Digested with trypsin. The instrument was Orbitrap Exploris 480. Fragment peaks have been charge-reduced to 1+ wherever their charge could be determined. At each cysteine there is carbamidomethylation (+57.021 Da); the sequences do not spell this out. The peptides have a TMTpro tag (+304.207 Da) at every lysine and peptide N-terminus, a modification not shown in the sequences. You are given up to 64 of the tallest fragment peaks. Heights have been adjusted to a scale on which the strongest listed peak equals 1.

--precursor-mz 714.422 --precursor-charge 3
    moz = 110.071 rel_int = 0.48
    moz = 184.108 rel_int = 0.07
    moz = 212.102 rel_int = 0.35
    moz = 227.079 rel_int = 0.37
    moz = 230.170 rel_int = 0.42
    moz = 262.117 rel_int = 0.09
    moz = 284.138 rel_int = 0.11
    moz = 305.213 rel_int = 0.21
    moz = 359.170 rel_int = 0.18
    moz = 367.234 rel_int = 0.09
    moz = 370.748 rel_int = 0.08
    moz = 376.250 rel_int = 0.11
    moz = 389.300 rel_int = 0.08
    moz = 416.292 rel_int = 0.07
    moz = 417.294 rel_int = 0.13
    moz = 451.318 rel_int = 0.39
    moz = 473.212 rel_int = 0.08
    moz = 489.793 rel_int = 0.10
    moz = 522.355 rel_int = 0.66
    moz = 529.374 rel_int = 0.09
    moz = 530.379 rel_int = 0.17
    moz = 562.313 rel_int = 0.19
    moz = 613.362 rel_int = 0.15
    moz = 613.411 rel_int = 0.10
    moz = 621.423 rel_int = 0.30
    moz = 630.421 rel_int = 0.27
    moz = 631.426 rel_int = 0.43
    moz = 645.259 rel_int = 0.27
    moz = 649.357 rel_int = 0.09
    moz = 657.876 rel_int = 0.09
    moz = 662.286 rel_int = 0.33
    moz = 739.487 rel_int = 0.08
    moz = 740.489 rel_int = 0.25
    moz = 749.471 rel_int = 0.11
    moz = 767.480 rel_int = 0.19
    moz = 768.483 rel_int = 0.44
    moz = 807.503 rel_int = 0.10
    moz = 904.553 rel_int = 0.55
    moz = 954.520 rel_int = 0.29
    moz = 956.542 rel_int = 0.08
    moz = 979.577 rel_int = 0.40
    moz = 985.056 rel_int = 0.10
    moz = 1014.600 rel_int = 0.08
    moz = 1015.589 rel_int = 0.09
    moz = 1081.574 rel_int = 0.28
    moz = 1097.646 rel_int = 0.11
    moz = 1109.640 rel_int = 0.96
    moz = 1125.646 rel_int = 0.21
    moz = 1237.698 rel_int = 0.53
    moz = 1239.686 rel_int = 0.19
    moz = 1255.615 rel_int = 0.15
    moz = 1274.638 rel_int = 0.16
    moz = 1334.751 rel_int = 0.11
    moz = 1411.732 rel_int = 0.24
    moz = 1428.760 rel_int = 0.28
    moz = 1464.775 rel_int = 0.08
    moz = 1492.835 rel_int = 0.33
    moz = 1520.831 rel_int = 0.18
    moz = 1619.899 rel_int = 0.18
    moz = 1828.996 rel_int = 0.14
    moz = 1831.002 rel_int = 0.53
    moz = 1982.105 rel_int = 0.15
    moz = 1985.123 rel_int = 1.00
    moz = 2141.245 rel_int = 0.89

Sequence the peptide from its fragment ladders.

The precursor m/z of 714.422 at charge 3+ translates to a neutral mass of 2140.244 Da.

Starting from water plus a proton (19.018), the y series reads from the C-terminus:
y1 451.318: +432.300 = K(+304.21)
y2 522.355: +71.037 = A
y3 621.423: +99.068 = V
y4 807.503: +186.080 = W
y5 904.553: +97.050 = P
Delta (MH+ - last y): 1236.70 = a gap of unknown composition

b series, read from the N-terminus, starting from a proton (1.007):
b1 376.250: +375.243 = A with the terminal +304.21
b? 562.313: +186.063 = a mass that would fit W, or A + D, or E + G
b? 1109.640: +547.327 = a mass that would fit D + K(+304.21)
b? 1237.698: +128.058 = Q
b? 1334.751: +97.053 = P
b? 1520.831: +186.080 = W
b? 1619.899: +99.068 = V
End of the b ladder to MH+ - H2O: 503.34 = a mass that would fit A + K(+304.21)

So far the sequence reads A(186.063 Da)(547.327 Da)QPWVAK, with masses in place of the unread parts.

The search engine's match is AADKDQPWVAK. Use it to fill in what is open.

186.063 = AD (calculated 186.064)
547.327 = K[+304.2071]D (calculated 547.329)
The peptide's calculated mass is 2140.246 Da.

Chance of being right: 99%
Peak annotations: [(451.318, "y1"), (522.355, "y2"), (621.423, "y3"), (807.503, "y4"), (904.553, "y5"), (376.250, "b1"), (562.313, "b3"), (1109.640, "b5"), (1237.698, "b6"), (1334.751, "b7"), (1520.831, "b8"), (1619.899, "b9"), (1015.589, "y6-NH3"), (1492.835, "a8"), (2141.245, "precursor"), (305.213, "intact tag")]